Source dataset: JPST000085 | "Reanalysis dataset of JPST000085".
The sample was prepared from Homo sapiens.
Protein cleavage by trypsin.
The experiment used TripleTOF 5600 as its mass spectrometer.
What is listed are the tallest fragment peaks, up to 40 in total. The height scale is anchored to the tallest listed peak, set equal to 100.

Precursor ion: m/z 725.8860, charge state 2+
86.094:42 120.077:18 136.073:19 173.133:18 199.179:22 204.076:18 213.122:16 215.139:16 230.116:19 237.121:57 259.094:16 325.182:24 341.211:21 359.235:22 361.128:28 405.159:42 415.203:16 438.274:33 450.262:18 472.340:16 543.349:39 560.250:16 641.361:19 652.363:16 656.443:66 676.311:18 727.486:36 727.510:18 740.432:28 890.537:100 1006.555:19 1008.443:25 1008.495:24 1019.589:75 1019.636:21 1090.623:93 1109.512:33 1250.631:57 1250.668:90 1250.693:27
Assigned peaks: y3 +ALR 359.235; y6 +IAL 656.443; y7 +A 727.486; y8 +Y 890.537; y9 +E 1019.589; y10 +A 1090.623; y11 +C[Carbamidomethyl] 1250.668; imm. L/I 86.094; imm. Y 136.073
Call: TVC[Carbamidomethyl]AEYAIALALR
Match confidence: 0.99
Mods: carbamidomethylation on C3; Molecular formula: C64H107N17O19S; Intensity explained: 42%; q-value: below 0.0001; Organism: Homo sapiens; Residues the ladder does not order: T1-V2, I8-L10, A11-R13